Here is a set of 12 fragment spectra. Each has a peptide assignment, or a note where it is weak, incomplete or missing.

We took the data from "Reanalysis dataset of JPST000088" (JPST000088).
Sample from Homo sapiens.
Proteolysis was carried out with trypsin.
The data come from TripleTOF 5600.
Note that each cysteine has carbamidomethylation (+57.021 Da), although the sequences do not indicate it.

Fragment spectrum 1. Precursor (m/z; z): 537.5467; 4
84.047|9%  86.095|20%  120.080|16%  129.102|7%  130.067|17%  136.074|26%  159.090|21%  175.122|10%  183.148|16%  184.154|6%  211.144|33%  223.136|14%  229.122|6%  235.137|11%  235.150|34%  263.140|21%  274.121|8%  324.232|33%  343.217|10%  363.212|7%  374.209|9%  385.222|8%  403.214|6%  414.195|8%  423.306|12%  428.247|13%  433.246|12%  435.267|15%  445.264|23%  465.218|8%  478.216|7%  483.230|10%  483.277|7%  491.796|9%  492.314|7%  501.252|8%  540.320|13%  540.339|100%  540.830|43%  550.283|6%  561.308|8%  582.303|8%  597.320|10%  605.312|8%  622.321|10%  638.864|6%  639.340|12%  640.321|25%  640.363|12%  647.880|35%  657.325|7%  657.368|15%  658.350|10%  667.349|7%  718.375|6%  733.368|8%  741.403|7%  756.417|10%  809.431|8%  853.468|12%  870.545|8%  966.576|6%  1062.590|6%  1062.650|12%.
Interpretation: VYIGSFWSQPLLVPDNRR (good, 90%)
Explained intensity: 32%
Peak identities: 324.232: int PLL | 136.074: immonium Y | 640.321: y5-NH3 | 445.264: y3 | 159.090: immonium W | 263.140: b2 | 86.095: immonium L/I | 120.080: immonium F | 223.136: y3++ | 540.320: y9++ | 639.340: y5-H2O | 433.246: b4 | 175.122: y1 | 483.230: int PDNR | 756.417: y6 | 491.796: y8++ | 667.349: b6 | 483.277: y8-NH3++ | 638.864: y11-H2O++

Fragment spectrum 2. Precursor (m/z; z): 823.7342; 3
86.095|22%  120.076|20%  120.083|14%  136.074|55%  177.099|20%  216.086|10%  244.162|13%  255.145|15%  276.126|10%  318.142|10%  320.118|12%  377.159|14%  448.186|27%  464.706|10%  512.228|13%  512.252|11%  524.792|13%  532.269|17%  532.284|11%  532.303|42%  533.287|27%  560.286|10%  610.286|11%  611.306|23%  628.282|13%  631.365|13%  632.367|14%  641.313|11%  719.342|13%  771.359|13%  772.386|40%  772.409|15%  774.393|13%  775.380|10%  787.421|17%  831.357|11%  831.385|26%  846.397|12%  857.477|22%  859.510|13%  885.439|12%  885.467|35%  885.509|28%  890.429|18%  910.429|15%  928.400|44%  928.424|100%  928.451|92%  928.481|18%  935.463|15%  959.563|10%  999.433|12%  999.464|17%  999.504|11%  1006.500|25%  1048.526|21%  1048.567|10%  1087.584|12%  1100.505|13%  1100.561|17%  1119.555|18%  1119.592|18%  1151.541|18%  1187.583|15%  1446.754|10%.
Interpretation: IPVEADFLYAYSTAPGYYSWR (good, 90%)
Explained intensity: 31%
Peak identities: 928.424: y7 | 136.074: immonium Y | 772.386: b7 | 885.467: b8 | 831.385: y6 | 86.095: immonium L/I | 1048.526: b9 | 1119.555: b10 | 999.464: y8 | 910.429: y7-H2O | 120.083: immonium F | 512.228: int PVEAD | 1100.505: y9 | 318.142: int PGY

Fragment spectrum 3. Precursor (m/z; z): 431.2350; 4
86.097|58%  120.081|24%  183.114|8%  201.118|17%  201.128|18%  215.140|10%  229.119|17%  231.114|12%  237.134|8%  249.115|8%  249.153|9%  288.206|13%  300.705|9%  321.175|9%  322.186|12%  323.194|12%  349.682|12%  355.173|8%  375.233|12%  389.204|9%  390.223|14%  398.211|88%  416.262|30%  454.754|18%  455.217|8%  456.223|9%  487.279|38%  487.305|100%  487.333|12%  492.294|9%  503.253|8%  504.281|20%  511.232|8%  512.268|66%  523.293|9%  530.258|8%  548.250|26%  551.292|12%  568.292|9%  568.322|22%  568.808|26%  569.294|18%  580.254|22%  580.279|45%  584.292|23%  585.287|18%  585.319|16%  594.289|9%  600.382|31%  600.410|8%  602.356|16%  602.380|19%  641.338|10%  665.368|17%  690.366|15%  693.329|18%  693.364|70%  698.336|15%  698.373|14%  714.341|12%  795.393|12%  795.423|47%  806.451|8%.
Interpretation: GNSLTLIDLPGHESLR (firm, 99%)
Explained intensity: 37%
Peak identities: 398.211: y7++ | 512.268: y9++ | 86.097: immonium L/I | 795.423: y7 | 568.808: y10++ | 568.322: b6-H2O | 504.281: y4 | 569.294: b6-NH3 | 454.754: y8++ | 698.373: y6 | 288.206: y2 | 375.233: y3 | 349.682: y6++ | 231.114: a3 | 641.338: y5 | 321.175: y5++ | 389.204: y7-H2O++ | 455.217: b5-H2O | 503.253: y9-H2O++

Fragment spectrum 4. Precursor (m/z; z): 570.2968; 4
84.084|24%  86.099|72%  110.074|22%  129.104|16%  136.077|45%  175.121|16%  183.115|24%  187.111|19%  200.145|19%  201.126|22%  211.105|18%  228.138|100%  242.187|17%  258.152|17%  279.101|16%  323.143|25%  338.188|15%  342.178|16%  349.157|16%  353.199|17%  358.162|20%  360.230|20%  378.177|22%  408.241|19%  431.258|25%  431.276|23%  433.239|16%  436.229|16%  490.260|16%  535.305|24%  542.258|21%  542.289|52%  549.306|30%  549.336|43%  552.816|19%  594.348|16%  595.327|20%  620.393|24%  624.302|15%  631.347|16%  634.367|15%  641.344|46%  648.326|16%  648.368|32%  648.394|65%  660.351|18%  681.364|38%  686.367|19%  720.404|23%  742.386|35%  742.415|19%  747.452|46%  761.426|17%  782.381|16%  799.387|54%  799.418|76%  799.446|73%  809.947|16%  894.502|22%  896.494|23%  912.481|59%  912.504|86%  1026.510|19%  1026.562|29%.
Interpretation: GAHGIIVVYDVTDQESYANVK (good, 90%)
Explained intensity: 25%
Peak identities: 86.099: immonium L/I | 648.394: b7 | 799.387: b15++ | 747.452: b8 | 136.077: immonium Y | 681.364: y6 | 549.306: b6 | 323.143: b4 | 431.258: y4 | 110.074: immonium H | 360.230: y3 | 436.229: b5

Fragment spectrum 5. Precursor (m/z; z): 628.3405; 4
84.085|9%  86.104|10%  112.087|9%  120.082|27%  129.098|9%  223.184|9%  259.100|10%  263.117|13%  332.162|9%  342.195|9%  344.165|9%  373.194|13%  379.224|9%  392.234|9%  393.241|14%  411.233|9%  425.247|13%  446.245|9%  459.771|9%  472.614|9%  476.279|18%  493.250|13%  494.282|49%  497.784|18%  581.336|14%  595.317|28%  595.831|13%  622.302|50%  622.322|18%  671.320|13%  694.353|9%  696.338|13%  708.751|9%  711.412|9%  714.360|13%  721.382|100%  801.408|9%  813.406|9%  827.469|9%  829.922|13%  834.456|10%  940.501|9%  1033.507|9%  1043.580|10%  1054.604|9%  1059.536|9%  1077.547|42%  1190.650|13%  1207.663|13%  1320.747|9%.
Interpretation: LHAATPPTFGVDLINELVENFGR (good, 90%)
Explained intensity: 47%
Peak identities: 721.382: y6 | 622.302: y5 | 494.282: b5 | 1077.547: y9 | 595.317: b12-H2O++ | 120.082: immonium F | 493.250: y4 | 829.922: b16-H2O++ | 1190.650: y10 | 834.456: y7 | 1059.536: y19++ | 112.087: immonium R-NH3

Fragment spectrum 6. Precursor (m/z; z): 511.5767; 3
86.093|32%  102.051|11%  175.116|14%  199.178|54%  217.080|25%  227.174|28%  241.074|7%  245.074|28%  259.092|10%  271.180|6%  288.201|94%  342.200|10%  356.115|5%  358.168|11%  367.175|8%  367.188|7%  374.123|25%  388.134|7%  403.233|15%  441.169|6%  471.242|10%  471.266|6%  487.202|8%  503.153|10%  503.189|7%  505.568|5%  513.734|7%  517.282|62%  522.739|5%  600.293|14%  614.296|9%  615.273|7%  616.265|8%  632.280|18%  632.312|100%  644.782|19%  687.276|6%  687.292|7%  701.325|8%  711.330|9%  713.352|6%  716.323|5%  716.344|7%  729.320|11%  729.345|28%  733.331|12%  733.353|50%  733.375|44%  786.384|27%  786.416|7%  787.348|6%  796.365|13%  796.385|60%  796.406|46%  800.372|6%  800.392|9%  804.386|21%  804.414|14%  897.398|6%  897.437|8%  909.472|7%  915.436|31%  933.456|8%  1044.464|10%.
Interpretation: LLDEEEATDNDLR (firm, 99%)
Explained intensity: 58%
Peak identities: 632.312: y5 | 288.201: y2 | 517.282: y4 | 199.178: a2 | 733.353: y6 | 227.174: b2 | 245.074: int DE | 786.384: y7-H2O | 217.080: int TD | 804.386: y7 | 403.233: y3 | 600.293: b5 | 175.116: y1 | 358.168: y6-H2O++ | 729.320: b6 | 471.242: b4 | 259.092: int EE | 1044.464: y9-H2O | 342.200: b3 | 614.296: y5-H2O | 711.330: b6-H2O | 487.202: int LDEE | 367.175: y6++ | 615.273: y5-NH3 | 388.134: int EEE | 787.348: y7-NH3 | 800.372: b7 | 271.180: y2-NH3 | 505.568: prec-H2O+++ | 522.739: y9-H2O++ | 716.323: y6-NH3

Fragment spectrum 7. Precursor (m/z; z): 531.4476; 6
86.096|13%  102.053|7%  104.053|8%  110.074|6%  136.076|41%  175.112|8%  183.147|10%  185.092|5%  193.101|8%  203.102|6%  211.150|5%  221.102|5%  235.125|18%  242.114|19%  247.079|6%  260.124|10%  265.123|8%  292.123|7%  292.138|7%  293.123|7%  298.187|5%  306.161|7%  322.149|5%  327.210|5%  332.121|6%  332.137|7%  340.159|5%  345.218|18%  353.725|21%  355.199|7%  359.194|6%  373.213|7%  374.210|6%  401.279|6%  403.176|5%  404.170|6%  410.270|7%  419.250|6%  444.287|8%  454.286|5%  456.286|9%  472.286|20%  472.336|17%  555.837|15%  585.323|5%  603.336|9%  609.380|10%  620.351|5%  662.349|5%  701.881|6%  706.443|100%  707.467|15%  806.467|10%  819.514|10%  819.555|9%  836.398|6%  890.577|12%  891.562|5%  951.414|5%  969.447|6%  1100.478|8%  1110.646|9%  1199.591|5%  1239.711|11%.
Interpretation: TTGIVMDSGDGVTHTVPIYEGYALPHAILR (good, 90%)
Explained intensity: 61%
Peak identities: 706.443: y6 | 136.076: immonium Y | 353.725: y6++ | 472.286: b5 | 242.114: b3-H2O | 345.218: a4 | 472.336: y4 | 555.837: y10++ | 86.096: immonium L/I | 890.577: y8 | 1239.711: y11 | 819.514: y7 | 260.124: b3 | 609.380: y5 | 1110.646: y10 | 104.053: immonium M | 444.287: a5 | 373.213: b4 | 355.199: b4-H2O | 410.270: y7++ | 110.074: immonium H | 701.881: y12++ | 203.102: b2 | 401.279: y3 | 374.210: int PIY | 620.351: y11++ | 185.092: b2-H2O

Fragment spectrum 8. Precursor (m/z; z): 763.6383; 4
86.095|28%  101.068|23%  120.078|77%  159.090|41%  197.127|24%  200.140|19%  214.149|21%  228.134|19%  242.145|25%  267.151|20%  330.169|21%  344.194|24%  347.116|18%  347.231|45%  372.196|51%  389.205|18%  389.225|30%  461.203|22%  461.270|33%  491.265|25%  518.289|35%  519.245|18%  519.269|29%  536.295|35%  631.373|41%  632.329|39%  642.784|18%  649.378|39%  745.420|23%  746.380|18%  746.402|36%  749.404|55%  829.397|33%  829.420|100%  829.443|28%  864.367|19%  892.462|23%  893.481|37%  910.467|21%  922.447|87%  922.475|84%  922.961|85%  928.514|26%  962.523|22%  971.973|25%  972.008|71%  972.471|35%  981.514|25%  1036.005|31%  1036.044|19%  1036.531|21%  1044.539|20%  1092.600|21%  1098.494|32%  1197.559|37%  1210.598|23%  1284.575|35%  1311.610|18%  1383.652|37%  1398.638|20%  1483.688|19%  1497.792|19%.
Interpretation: QLFFLNFAQVWCGTYRPEYAVNSIK (firm, 99%)
Explained intensity: 41%
Peak identities: 922.447: y15++ | 120.078: immonium F | 372.196: b3-NH3 | 347.231: y3 | 159.090: immonium W | 631.373: y6 | 649.378: b5 | 972.471: y16++ isotope | 536.295: b4 | 829.397: y14++ | 461.270: y4 | 1036.005: y17++ | 389.225: b3 | 519.269: b4-NH3 | 86.095: immonium L/I | 242.145: b2 | 971.973: y16++ | 981.514: b8 | 892.462: b7-H2O | 461.203: int PEYA | 910.467: b7 | 1497.792: y13 | 389.205: y7-NH3++ | 746.380: b6-NH3

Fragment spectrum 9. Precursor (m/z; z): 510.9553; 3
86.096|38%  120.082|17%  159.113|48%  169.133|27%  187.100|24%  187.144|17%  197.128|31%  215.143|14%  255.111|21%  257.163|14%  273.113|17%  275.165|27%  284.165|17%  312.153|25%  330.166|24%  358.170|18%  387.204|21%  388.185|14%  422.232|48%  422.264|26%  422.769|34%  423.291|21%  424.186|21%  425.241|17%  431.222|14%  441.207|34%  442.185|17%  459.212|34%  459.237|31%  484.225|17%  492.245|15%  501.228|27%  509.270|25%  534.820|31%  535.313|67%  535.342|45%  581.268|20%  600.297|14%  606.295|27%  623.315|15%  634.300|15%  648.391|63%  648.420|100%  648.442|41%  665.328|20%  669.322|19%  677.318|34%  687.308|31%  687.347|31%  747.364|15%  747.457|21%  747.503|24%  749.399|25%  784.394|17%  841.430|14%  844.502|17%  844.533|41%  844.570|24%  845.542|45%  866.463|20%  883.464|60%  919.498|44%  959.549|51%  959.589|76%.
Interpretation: SVGNTIDPVILFQK (firm, 99%)
Explained intensity: 41%
Peak identities: 648.420: y5 | 535.313: y4 | 883.464: b9 | 959.549: y8 | 159.113: a2 | 422.232: y3 | 845.542: y7 isotope | 844.533: y7 | 86.096: immonium L/I | 422.769: y7++ | 441.207: b5-H2O | 459.212: b5 | 312.153: int DPV | 330.166: int TID | 669.322: b7-H2O | 358.170: b4 | 120.082: immonium F | 425.241: int IDPV | 442.185: b5-NH3 | 784.394: b8 | 431.222: a5

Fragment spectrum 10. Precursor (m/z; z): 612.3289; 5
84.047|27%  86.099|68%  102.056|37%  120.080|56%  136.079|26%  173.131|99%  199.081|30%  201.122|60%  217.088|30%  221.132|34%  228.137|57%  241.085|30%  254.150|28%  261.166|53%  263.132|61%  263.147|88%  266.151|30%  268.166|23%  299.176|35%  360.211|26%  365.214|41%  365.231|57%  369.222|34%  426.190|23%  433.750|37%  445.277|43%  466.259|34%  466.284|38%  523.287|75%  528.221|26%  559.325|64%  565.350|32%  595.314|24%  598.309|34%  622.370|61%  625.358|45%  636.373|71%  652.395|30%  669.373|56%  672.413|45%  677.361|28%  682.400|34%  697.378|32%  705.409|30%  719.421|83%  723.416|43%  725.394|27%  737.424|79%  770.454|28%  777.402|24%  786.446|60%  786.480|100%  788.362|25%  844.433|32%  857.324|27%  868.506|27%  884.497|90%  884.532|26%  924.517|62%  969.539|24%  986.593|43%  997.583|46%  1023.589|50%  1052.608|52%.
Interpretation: TVPPAVTGITFLSGGQSEEEASINLNAINK (tentative, 60%)
Peak identities: 173.131: a2 | 523.287: int PPAVTG | 86.099: immonium L/I | 559.325: y5 | 201.122: b2 | 786.446: y7 | 120.080: immonium F | 672.413: y6 | 723.416: b8 | 445.277: y4 | 102.056: immonium E | 466.259: b5 | 266.151: int PPA | 969.539: y9-NH3 | 268.166: int PAV

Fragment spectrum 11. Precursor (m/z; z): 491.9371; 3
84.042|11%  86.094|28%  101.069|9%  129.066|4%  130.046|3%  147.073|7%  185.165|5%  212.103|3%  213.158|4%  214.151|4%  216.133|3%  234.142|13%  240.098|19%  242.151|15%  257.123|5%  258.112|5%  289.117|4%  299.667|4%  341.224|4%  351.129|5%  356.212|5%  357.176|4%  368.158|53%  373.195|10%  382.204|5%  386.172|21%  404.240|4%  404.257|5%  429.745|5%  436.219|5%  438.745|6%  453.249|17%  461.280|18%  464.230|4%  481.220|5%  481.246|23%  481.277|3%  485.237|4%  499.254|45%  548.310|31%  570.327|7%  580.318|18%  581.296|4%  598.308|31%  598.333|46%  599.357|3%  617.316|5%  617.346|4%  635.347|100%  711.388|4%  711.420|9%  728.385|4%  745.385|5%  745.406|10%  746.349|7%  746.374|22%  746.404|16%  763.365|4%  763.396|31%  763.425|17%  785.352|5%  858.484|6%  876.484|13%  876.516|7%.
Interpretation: EQQIVIQSSGGLSK (firm, 99%)
Explained intensity: 70%
Peak identities: 635.347: y7 | 368.158: b3-H2O | 499.254: b4 | 763.396: y8 | 548.310: y6 | 598.308: b5 | 86.094: immonium L/I | 481.246: b4-H2O | 746.374: y8-NH3 | 386.172: b3 | 240.098: b2-H2O | 580.318: b5-H2O | 461.280: y5 | 242.151: int QI | 234.142: y2 | 876.484: y9 | 373.195: y8-H2O++ | 711.420: b6 | 570.327: a5 | 438.745: y9++ | 858.484: y9-H2O | 429.745: y9-H2O++ | 382.204: y8++ | 745.385: y8-H2O | 258.112: b2 | 404.257: y4 | 617.316: y7-H2O | 581.296: b5-NH3 | 289.117: int SSGG | 341.224: int QIV | 216.133: y2-H2O

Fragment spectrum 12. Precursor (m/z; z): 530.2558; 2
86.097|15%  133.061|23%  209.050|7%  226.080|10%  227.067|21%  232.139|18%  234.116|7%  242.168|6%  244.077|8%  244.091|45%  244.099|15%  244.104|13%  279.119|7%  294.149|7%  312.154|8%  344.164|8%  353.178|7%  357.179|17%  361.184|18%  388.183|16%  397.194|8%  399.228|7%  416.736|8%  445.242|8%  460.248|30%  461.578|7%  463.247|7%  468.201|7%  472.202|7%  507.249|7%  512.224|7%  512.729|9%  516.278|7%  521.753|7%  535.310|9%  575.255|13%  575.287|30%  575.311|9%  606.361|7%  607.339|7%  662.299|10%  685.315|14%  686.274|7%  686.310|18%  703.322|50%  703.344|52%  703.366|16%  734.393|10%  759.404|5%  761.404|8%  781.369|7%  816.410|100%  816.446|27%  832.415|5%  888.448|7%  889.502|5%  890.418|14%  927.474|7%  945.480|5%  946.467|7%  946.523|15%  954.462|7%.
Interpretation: DQIQDVEGR (firm, 99%)
Explained intensity: 47%
Peak identities: 816.410: y7 | 703.344: y6 | 244.091: b2 | 460.248: y4 | 575.287: y5 | 227.067: b2-NH3 | 232.139: y2 | 361.184: y3 | 686.310: y6-NH3 | 357.179: b3 | 86.097: immonium L/I | 685.315: y6-H2O | 226.080: b2-H2O | 468.201: b4-NH3 | 472.202: int QDVE | 521.753: prec-NH3++